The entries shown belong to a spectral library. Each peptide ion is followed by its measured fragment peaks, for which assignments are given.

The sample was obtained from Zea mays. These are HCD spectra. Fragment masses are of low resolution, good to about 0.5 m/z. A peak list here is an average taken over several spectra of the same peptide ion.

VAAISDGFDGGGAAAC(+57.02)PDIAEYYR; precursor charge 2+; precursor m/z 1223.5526
1255.69 (100)
1256.75 (74)
1026.54 (70) (y8)
1257.62 (67)
380.17 (62)
223.17 (57)
1186.63 (45) (y9)
251.13 (44)
628.52 (41)
701.40 (38) (y5)
814.60 (37) (y6)
1328.77 (31) (y11)
432.28 (30)
759.60 (29)
1043.65 (28)
501.40 (27) (y3)
1570.79 (27) (y15)
659.39 (26)
646.42 (25)
242.15 (25) (b3)
1747.96 (25)
135.95 (23)
1044.79 (23)
685.36 (23)
1685.90 (23) (y16)
760.45 (21)
1399.84 (21) (y12)
175.17 (21) (y1)
1571.62 (21) (y15 13C)
1027.57 (21) (y8 13C)
1522.11 (21)
1258.74 (19)
630.32 (19) (y4)
497.28 (18)
660.37 (18)
1187.61 (18) (y9 13C)
493.34 (18)
647.41 (17)
1236.74 (17)
1377.71 (16)
327.28 (16) (a4)
858.74 (16)
649.41 (16)
1329.69 (15) (y11 13C)
171.18 (15) (b2)
629.37 (14)
817.40 (14)
197.24 (13)
1158.80 (13)
774.43 (13)
1456.76 (13) (y13)
224.14 (13)
1523.03 (13)
815.65 (13) (y6 13C)
1748.96 (13)
252.11 (12)
355.30 (12) (b4)
129.19 (12)
631.40 (12)
240.29 (12)
1314.69 (12)
642.34 (12)
323.30 (11)
506.40 (11)
Probability: 99%

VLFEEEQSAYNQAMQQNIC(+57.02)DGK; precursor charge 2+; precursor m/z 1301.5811
479.20 (100) (y4)
1164.58 (83) (y10)
204.12 (81) (y2)
1283.72 (61)
1093.59 (61) (y9)
962.57 (58) (y8 or b8)
592.40 (56) (y5)
706.39 (55) (y6)
1406.82 (54) (y12)
1727.90 (49) (y15)
817.41 (46)
945.57 (42) (b8-NH3 or y8-NH3)
461.51 (39)
1094.66 (38) (y9 13C)
1275.68 (37) (y11-NH3)
573.35 (34)
1258.61 (33)
1194.66 (33)
599.23 (33)
747.54 (32) (b6)
944.51 (32) (b8-H2O)
259.12 (32)
689.53 (32)
138.17 (32)
489.43 (31) (b4)
834.55 (31) (y7)
1054.75 (31)
1042.94 (29)
815.62 (29)
277.24 (29)
748.66 (28)
1569.73 (27) (y13)
719.40 (27) (a6)
406.33 (27)
816.46 (26)
983.57 (26)
1205.56 (26)
535.41 (25)
1552.80 (25) (y13-NH3)
917.57 (25)
1025.85 (24)
672.35 (24)
1284.79 (24)
360.36 (24) (b3)
613.42 (23)
1623.97 (23)
319.33 (23) (y3)
388.20 (23)
369.40 (23)
1625.11 (22)
243.13 (22)
1292.74 (22)
1421.91 (21)
480.40 (21)
1014.58 (21)
186.15 (20) (y2-H2O)
434.27 (20)
841.56 (20)
500.48 (20)
225.93 (20)
457.34 (20)
1178.66 (19) (b10-H2O)
625.40 (19)
574.34 (19)
Probability: 99%

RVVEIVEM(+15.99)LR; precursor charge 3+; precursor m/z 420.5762
484.38 (100) (b4)
500.38 (49)
564.39 (32) (y4)
599.43 (32)
456.39 (25) (a4)
569.46 (19) (a5)
485.34 (18) (b4 13C)
355.31 (17) (b3)
339.28 (17)
663.42 (15) (y5)
482.40 (10)
435.35 (9) (y3)
598.46 (8)
256.25 (8) (b2)
600.41 (7)
359.34 (5)
467.38 (4) (b4-NH3)
229.20 (4)
457.35 (4)
570.44 (4)
546.35 (4) (y4-H2O)
668.53 (4)
696.55 (3) (b6)
440.32 (2)
549.39 (2)
141.27 (1)
776.50 (1) (y6)
529.36 (1)
Probability: 99%

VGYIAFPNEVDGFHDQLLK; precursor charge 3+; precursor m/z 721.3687
136.03 (100) (immonium Y)
756.67 (99) (y13++)
1072.63 (31) (y9)
320.20 (30) (b3)
830.18 (28) (y14++)
957.61 (27) (y8)
341.24 (25)
1171.66 (20) (y10)
405.32 (18) (a4)
249.24 (18)
1511.83 (17) (y13)
440.31 (16)
212.16 (16)
753.49 (15) (y6)
747.68 (15) (y13-H2O++)
334.27 (13)
695.22 (13)
708.11 (12) (y12++)
555.29 (12)
1300.74 (11) (y11)
501.42 (11) (y4)
1073.62 (11) (y9 13C)
147.20 (10) (y1)
1388.73 (10)
958.64 (9) (y8 13C)
1512.84 (9) (y13 13C)
627.08 (9)
953.59 (9)
244.15 (8)
1172.68 (8) (y10 13C)
570.42 (8)
275.18 (8)
910.59 (8)
865.73 (8) (y15++)
1414.78 (8) (y12)
558.37 (8)
616.48 (8) (y5)
129.45 (8)
260.26 (7) (y2)
677.50 (7)
553.49 (7)
277.22 (7)
683.73 (7)
813.41 (7)
185.18 (6)
1011.49 (6)
159.11 (6)
363.29 (6)
191.16 (6)
790.49 (6)
157.13 (6) (b2)
559.39 (6)
348.27 (6)
319.24 (6)
1252.62 (6)
556.31 (6)
742.60 (6)
137.10 (6)
373.36 (6) (y3)
748.49 (5)
1023.62 (5)
221.12 (5)
476.40 (5) (a5)
175.12 (5)
Probability: 99%

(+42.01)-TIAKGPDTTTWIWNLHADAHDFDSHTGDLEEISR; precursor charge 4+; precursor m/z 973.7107
1076.79 (100) (y19++)
1019.58 (80) (y9)
918.55 (76) (y8)
1008.22 (59) (y18++)
746.53 (53) (y6)
1190.33 (50) (y21++)
1327.81 (47) (b12)
599.13 (47)
1020.56 (42) (y9 13C)
1214.73 (40) (b11)
1028.67 (39) (b10)
1284.28 (38)
919.51 (38) (y8 13C)
1328.80 (35) (b12 13C)
725.50 (34) (b7)
1077.67 (33)
1243.66 (32) (y11)
753.61 (30) (y13++)
1032.86 (29) (b18++)
613.55 (29)
1359.92 (25) (b24-H2O++)
747.51 (24) (y6 13C)
1049.79 (22) (b28+++)
504.36 (22) (y4)
1339.91 (21) (y23++)
1009.17 (21)
1191.26 (21)
1215.68 (20) (b11 13C)
1001.58 (20) (y9-H2O)
1244.68 (20) (y11 13C)
927.61 (19) (b9)
1011.62 (19) (b10-NH3)
814.71 (18) (b14++)
1010.62 (17) (b10-H2O)
1299.82 (17) (a12)
375.35 (17) (y3)
633.42 (17) (y5)
861.60 (16) (y7)
726.52 (16) (b7 13C)
1741.00 (14) (b15)
984.61 (13)
1741.95 (13) (b15 13C)
Probability: 95%

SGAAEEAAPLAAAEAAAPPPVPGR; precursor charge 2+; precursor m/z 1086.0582
719.56 (100) (y7)
1484.92 (83) (y16)
1485.92 (71) (y16 13C)
720.51 (42) (y7 13C)
790.56 (23) (y8)
329.23 (22) (y3)
1486.91 (18)
1061.67 (18) (y11)
1203.79 (16) (y13)
766.50 (15) (b9-H2O)
687.39 (15) (b8)
1556.94 (15) (y17 13C)
129.25 (14)
669.29 (14) (b8-H2O)
616.33 (14) (b7)
1204.64 (13) (y13 13C)
442.33 (13)
353.36 (12)
1556.01 (12) (y17)
861.66 (12) (y9)
175.17 (11) (y1)
525.45 (11) (y5)
667.73 (11)
469.31 (11)
553.39 (11)
1132.70 (11) (y12)
1628.10 (11) (y18 13C)
934.65 (11)
702.57 (11) (y7-NH3)
472.30 (11)
990.72 (10)
411.31 (10) (y4-NH3)
330.21 (10)
757.08 (10)
598.32 (10) (b7-H2O)
440.38 (10)
136.11 (10)
732.75 (10)
1274.77 (10) (y14)
688.40 (10)
563.55 (9)
659.43 (9) (a8)
1627.04 (9) (y18)
1312.15 (9)
417.38 (9)
171.10 (9)
968.53 (9) (b11)
781.02 (9)
1275.74 (9) (y14 13C)
1052.74 (9)
1222.64 (9)
862.64 (9)
599.31 (9)
216.17 (9) (b3)
283.20 (9)
969.69 (9)
1039.82 (9)
1339.85 (8)
527.35 (8) (b6-H2O)
695.41 (8)
600.41 (8)
718.92 (8)
624.44 (8)
1234.82 (8)
Probability: 99%